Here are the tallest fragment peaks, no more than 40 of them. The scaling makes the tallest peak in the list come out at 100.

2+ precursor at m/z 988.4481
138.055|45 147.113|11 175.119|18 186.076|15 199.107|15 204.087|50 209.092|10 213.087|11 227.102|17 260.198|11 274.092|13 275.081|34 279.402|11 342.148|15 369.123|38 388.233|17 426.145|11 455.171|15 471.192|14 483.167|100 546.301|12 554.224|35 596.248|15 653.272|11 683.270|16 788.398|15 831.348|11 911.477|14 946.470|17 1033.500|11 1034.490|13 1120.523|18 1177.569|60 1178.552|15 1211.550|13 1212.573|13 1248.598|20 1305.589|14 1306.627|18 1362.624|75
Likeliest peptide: EPC[Carbamidomethyl]GGLGGAGSSGTGGGAASGGVR
Posterior probability: 99%
Elemental formula: C76H126N28O32S
Calculated monoisotopic mass: 1974.8814 Da
Precursor mass error: +0.1 ppm
Matched intensity: 60%
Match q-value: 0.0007
Taxon: Felis catus
Measured neutral mass: 1974.882 Da
Residues whose order the peaks leave open: E1-P2, C3-L6, G13-T14, G15-A18, A19-S20, G21-V23
Peak assignments:
  175.119 y1
  199.107 a2
  209.092 b2-H2O
  227.102 b2
  275.081 int C[Carbamidomethyl]GG
  369.123 b3-H2O
  388.233 y4
  426.145 b4-H2O
  483.167 b5-H2O
  546.301 y6
  596.248 b6-H2O
  653.272 b7-H2O
  788.398 y10
  946.470 y12
  1033.500 y13
  1120.523 y14
  1177.569 y15
  1248.598 y16
  1305.589 y17
  1362.624 y18

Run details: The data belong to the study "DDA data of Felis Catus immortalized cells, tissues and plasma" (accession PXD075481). Species of origin: Felis catus. Resource study building a PeptideAtlas of the domestic cat proteome from immortalized feline cell lines, several tissues and serum using DDA proteomics. Tissues come from a single healthy cat, acquired as technical replicate runs; the aim is identification coverage, not comparison between groups. Sample details: material: brain tissue; health: healthy. Protease: trypsin. MS instrument: Q Exactive HF | fragmentation: HCD.